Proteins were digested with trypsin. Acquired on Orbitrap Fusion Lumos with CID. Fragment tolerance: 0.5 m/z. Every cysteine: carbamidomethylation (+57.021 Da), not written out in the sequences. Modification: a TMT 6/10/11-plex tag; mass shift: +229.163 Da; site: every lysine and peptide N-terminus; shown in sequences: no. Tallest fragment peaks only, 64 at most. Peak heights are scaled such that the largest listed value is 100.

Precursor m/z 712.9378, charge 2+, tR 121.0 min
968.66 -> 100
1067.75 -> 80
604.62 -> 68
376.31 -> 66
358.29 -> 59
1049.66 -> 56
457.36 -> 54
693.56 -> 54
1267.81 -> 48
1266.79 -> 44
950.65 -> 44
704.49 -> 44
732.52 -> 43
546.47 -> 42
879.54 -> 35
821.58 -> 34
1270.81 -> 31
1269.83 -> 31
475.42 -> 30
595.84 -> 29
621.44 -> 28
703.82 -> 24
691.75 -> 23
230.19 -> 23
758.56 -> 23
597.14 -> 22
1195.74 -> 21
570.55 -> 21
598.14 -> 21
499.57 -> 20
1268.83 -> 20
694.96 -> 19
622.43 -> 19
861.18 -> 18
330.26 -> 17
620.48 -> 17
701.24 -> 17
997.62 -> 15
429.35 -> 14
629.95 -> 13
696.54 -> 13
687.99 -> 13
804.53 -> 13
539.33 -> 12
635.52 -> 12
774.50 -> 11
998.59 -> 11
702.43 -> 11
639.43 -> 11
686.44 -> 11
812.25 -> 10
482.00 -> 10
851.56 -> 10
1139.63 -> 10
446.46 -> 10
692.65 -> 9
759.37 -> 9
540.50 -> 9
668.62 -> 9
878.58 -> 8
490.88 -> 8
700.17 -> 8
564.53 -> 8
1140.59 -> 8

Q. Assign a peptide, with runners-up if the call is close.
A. QVFQFAVK [0.99]

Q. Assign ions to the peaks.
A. 968.66 is y6 | 1067.75 is y7 | 604.62 is b3 | 376.31 is y1 | 358.29 is b1 | 1049.66 is b7 | 457.36 is b2 | 693.56 is y4 | 950.65 is b6 | 732.52 is b4 | 546.47 is y3 | 879.54 is b5 | 821.58 is y5 | 475.42 is y2 | 330.26 is a1 | 429.35 is a2 | 804.53 is y5-NH3 | 851.56 is a5

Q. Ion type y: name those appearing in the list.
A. y1, y2, y3, y4, y5, y6 and y7.